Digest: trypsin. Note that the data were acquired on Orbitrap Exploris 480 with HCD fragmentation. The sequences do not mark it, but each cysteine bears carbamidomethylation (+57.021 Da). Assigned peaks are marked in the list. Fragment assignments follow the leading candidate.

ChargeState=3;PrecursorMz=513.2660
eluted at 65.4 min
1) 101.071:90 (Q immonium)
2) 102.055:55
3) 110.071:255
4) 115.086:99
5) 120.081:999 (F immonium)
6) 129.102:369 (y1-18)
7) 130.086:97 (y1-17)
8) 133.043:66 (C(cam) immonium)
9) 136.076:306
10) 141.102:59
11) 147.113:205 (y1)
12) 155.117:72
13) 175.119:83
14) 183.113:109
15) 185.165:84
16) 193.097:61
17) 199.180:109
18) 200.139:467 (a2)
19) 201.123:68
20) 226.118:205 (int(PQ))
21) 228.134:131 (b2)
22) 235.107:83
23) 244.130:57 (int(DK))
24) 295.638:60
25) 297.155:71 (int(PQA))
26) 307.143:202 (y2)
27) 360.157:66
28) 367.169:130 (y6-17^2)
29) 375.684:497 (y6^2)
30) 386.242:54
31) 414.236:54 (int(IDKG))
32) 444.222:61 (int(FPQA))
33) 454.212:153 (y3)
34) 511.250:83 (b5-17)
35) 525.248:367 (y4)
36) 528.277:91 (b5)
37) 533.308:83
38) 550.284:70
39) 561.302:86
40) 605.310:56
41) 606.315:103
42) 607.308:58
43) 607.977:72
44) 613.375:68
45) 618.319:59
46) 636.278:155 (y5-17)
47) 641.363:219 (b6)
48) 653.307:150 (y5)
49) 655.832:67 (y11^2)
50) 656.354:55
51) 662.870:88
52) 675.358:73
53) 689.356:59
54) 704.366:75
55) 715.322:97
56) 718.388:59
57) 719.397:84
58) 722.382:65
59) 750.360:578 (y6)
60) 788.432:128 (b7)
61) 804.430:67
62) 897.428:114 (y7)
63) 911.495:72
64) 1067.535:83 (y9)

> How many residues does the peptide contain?
Length: 13 residues.

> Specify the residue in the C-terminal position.
The residue is lysine (K).

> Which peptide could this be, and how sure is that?
  NIDKGIFPQAFCK 0.99

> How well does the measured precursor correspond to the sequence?
The mass error is +0.2 ppm, as the calculated m/z is 513.2659.

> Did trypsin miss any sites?
Yes: after K4 (1 in all).

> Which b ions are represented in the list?
b2, b5, b6 and b7.

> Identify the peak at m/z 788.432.
m/z 788.432 represents b7, namely the first 7 residues (NIDKGIF), charge 1+.